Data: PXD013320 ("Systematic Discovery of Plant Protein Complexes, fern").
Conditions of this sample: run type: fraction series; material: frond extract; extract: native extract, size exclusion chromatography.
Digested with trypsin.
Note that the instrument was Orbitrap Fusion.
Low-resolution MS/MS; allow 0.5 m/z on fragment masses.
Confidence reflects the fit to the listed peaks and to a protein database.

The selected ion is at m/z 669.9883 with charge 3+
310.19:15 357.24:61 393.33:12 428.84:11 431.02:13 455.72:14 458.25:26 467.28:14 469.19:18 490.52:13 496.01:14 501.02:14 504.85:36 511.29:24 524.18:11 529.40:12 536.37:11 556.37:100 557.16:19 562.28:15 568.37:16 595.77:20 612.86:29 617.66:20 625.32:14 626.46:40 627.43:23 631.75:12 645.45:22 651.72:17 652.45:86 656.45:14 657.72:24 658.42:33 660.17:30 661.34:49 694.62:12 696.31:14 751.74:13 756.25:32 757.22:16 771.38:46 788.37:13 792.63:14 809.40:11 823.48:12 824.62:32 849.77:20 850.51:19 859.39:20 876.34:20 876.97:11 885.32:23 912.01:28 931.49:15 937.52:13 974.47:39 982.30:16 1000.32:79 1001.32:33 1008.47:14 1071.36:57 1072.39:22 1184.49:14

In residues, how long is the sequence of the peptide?
A total of 18 residues.

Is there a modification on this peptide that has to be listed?
None to report.

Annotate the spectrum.
310.19 [y(2) +YK], 756.25 [y(6)], 885.32 [y(7) +E], 1000.32 [y(8) +D], 1071.36 [y(9) +A], 536.37 [y(9)++], 1184.49 [y(10) +L], 771.38 [y(13)++ +TQQ], 876.34 [y(15)++ +PI], 912.01 [y(16)++ +A], 467.28 [b(5)], 568.37 [b(6) +T], 696.31 [b(7) +Q], 937.52 [b(9) +QL], 469.19 [b(9)++], 1008.47 [b(10) +A], 504.85 [b(10)++], 562.28 [b(11)++ +D], 792.63 [b(15)++], 849.77 [b(16)++ +D], 931.49 [b(17)++ +Y], 982.30 [y(8)-H2O], 661.34 [b(13)-H2O++], 757.22 [y(6) isotope], 1001.32 [y(8) isotope], 1072.39 [y(9) isotope]

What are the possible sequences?
GKAPITQQLADESDEDYK
How sure: confident, 99%

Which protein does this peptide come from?
NAD-dependent epimerase/dehydratase domain-containing protein (KP509_11G048000, A0A8T2TU57), residues 106 to 123.

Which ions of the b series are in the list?
b5, b6, b7, b9, b10, b11, b15, b16 and b17.

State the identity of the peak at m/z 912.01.
The peak at m/z 912.01 is assigned to y(16)++, which represents the last 16 residues (APITQQLADESDEDYK), charge 2+.